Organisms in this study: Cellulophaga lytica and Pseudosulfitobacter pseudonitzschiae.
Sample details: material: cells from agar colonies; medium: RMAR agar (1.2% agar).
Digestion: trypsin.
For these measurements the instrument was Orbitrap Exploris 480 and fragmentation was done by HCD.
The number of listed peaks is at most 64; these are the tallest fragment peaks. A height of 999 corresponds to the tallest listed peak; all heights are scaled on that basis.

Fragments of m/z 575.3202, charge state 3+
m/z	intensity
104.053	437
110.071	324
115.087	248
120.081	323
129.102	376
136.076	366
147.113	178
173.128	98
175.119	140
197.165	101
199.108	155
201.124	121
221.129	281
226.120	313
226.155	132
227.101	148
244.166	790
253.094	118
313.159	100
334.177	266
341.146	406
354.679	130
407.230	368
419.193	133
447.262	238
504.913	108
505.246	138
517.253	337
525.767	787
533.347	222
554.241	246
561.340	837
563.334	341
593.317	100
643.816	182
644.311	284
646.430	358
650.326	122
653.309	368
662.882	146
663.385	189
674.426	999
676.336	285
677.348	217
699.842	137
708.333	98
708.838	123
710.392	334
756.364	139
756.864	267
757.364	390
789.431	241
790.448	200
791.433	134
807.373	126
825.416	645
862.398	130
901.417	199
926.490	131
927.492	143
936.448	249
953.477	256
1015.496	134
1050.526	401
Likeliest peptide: KVLGYLPQDFGVYPK
Estimated probability: 99%
Alternative assignments: -
PTMs: none
Elemental formula: C84H126N18O21
Precursor error: +2.5 ppm
Backbone bonds with an ion: 8 of 14
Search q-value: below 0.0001
Protein: Phosphonate-transporting ATPase (Celly_1557, F0R9P9)
Protein's organism: Cellulophaga lytica
Stretches of unproven order: K1-Y5, F10-V12
Explained peaks: 120.081 is imm F | 129.102 is y1-H2O | 136.076 is imm Y | 147.113 is y1 | 226.120 is int. PQ | 226.155 is y2-H2O | 244.166 is y2 | 334.177 is int. LGY | 341.146 is int. PQD | 407.230 is y3 | 419.193 is int. DFGV | 447.262 is int. LGYL | 517.253 is y9-NH3^2 | 525.767 is y9^2 | 533.347 is a5 | 561.340 is b5 | 646.430 is a6 | 674.426 is b6 | 710.392 is y6 | 789.431 is b14^2 | 825.416 is y7 | 936.448 is y8-NH3 | 953.477 is y8 | 1050.526 is y9